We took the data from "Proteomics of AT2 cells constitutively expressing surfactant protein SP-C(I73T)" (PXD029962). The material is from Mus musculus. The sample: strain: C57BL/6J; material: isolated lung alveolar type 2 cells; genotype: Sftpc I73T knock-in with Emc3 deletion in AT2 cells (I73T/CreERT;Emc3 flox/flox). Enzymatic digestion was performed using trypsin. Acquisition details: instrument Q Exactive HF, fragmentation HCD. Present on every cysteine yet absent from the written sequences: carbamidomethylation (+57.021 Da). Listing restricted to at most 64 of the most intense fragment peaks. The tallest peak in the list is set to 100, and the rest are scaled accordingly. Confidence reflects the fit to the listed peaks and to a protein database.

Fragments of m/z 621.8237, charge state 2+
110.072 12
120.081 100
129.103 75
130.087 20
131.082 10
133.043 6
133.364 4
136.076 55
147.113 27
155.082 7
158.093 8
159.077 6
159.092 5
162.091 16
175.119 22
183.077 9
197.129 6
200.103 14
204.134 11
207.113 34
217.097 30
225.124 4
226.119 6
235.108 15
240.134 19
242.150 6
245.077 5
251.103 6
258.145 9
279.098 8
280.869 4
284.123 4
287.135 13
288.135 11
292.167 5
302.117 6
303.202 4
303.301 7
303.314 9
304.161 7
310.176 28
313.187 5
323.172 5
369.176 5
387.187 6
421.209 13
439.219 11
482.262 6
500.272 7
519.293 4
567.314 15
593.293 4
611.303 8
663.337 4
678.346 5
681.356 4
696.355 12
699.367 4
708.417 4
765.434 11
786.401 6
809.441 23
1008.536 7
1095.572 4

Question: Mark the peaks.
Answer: y1 +K (147.113) | y2 +Y (310.176) | y3 +E (439.219) | y4 +K (567.314) | y5 +E (696.355) | y6 +L (809.441) | y8 +AQ (1008.536) | y9 +S (1095.572) | b2 +FS (235.108) | y1-H2O (129.103) | y1-NH3 (130.087) | y2-H2O (292.167) | y3-H2O (421.209) | y5-H2O (678.346) | b2-H2O (217.097) | b3-H2O (288.135) | a2 (207.113) | int. SA-CO (131.082) | int. SA (159.077) | int. AQ (200.103) | int. EK-H2O (240.134) | int. QL (242.150) | int. EK (258.145) | int. SAQ (287.135) | int. AQL (313.187) | int. EKE-H2O (369.176) | int. EKE (387.187) | int. LEKE (500.272) | immonium F (120.081) | immonium Y (136.076)

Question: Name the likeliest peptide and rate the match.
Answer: FSAQLEKEYK 99%

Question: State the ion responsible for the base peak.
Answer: The ion immonium F accounts for m/z 120.081: the immonium ion of phenylalanine.